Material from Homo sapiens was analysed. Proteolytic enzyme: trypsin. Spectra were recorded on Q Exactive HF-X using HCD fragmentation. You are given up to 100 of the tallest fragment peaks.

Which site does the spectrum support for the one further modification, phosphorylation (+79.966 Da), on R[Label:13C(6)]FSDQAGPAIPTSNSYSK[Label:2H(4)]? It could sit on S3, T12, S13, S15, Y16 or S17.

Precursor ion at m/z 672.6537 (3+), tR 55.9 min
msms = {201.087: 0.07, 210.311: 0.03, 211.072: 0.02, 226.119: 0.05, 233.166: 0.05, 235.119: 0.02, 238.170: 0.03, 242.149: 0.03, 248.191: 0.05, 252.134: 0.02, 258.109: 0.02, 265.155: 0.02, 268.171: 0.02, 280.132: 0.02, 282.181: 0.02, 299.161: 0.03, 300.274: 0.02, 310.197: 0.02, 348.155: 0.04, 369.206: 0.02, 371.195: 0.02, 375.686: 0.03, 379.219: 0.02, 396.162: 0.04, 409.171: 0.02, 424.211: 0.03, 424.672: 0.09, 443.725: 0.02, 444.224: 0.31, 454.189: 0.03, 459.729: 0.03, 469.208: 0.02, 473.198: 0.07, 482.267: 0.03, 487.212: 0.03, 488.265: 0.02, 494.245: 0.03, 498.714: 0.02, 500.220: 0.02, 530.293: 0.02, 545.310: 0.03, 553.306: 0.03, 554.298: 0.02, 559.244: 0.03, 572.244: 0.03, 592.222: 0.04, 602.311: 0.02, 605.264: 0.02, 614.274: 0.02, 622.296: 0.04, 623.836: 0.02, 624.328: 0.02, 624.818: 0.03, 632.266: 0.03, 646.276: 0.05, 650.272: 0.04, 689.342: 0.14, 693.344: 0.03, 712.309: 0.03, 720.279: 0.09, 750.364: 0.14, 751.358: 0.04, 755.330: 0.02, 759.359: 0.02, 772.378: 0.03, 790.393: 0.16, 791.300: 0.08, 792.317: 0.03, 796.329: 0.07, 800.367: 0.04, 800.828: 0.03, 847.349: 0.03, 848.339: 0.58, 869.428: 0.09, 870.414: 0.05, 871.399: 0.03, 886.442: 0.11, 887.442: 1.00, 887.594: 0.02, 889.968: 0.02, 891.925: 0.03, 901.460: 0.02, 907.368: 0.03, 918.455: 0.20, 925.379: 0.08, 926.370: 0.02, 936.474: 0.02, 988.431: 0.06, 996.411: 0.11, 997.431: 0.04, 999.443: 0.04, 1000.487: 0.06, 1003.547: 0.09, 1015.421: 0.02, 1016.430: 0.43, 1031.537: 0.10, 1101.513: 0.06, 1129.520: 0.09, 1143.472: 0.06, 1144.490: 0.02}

Site: S3. Peptide: R[Label:13C(6)]FS[Phospho]DQAGPAIPTSNSYSK[Label:2H(4)]. S3, not T12, is consistent with b7 at 848.339, y8 at 887.442 and b9 at 1016.430. Localization to S3 is in line with b7 at 848.339, y8 at 887.442 and b9 at 1016.430; localization to S13 is not. The site that agrees with b7 at 848.339, y8 at 887.442 and b9 at 1016.430 is S3 and not S15.

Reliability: near certain
Marked peaks:
226.119	int(AGP)
238.170	y2
282.181	int(PAI)
310.197	b2
375.686	b7-H3PO4++
379.219	b3-H3PO4
396.162	b6++
424.211	b8-H3PO4++
424.672	b7++
444.224	y8++
459.729	b9-H3PO4++
473.198	b8++
487.212	int(PTSNS)
488.265	y4
494.245	b4-H3PO4
592.222	b4
602.311	y5
622.296	b5-H3PO4
689.342	y6
693.344	b6-H3PO4
720.279	b5
750.364	b7-H3PO4
772.378	y7-H2O
790.393	y7
848.339	b7
869.428	y8-H2O
870.414	y8-NH3
887.442	y8
918.455	b9-H3PO4
988.431	a9
1016.430	b9
1031.537	b10-H3PO4
1101.513	a10
1129.520	b10